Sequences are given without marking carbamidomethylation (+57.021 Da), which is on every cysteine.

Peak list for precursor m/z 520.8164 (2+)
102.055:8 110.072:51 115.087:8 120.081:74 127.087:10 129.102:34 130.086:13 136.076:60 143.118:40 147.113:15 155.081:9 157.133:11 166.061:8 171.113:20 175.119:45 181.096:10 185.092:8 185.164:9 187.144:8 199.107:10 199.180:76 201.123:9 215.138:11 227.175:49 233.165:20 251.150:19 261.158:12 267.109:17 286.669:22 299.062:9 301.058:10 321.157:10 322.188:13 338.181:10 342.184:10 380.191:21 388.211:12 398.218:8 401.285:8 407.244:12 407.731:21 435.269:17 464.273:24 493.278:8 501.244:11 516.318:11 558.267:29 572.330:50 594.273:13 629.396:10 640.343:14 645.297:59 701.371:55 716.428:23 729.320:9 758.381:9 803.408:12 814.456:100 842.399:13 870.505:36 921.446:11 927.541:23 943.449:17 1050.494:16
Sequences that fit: {"ILLEHIFR": "99%"}
Mods: none; Elemental formula: C50H81N13O11; Mass error: +0.4 ppm; Species: Mus musculus; Neutral mass: 1039.618 Da
Identified fragments: 102.06 immonium E | 110.07 immonium H | 120.08 immonium F | 175.12 y1 | 199.18 a2 | 227.18 b2 | 233.17 int IF-28 | 251.15 int HI | 261.16 int IF | 267.11 int EH | 286.67 y4(2+) | 322.19 y2 | 342.18 y5-18(2+) | 380.19 int LEH | 398.22 int HIF | 407.73 y6(2+) | 435.27 y3 | 464.27 y7(2+) | 493.28 int LLEH | 572.33 y4 | 701.37 y5 | 814.46 y6 | 927.54 y7

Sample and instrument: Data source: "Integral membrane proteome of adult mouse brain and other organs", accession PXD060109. The sample material stems from Mus musculus. The sample: genotype: wild type; material: lung; extract: integral membrane fraction (carbonate-extracted); time: adult. The digesting enzyme was trypsin.